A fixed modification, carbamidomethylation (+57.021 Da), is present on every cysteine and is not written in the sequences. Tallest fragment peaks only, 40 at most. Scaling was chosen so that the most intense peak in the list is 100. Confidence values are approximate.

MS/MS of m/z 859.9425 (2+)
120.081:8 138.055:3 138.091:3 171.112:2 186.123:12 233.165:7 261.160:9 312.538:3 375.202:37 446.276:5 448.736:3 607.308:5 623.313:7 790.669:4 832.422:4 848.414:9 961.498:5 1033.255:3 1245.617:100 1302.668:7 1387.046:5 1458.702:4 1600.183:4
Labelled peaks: y8 (832.422), y12 (1245.617), y12++ (623.313), b2 +FL (261.160), b3 +N (375.202), a2 (233.165), imm. F (120.081)
Peptide call: FLNVPTSQANNVTTGR (confidence 0.90)
Formula: C73H119N23O25
Monoisotopic mass: 1717.8747 Da
From protein: CTP synthase (pyrG, A5FHA4)
Residues: 80-95
Protein's organism: Flavobacterium johnsoniae
Measured neutral mass: 1717.870 Da
Residues whose order the peaks leave open: F1-L2, P5-Q8, A9-R16

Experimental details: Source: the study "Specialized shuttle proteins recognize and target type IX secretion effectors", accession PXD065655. Sample from Flavobacterium johnsoniae. Sample conditions: strain: CJ1827 (streptomycin-resistant derivative of ATCC 17061); material: cell lysate; medium: Casitone Yeast Extract (CYE); extract: anti-GFP co-immunoprecipitation after DSSO cross-linking. Enzymatic digestion was performed using trypsin. Acquisition was done on Q Exactive Plus. Note that fragments of known charge are reported as if singly charged.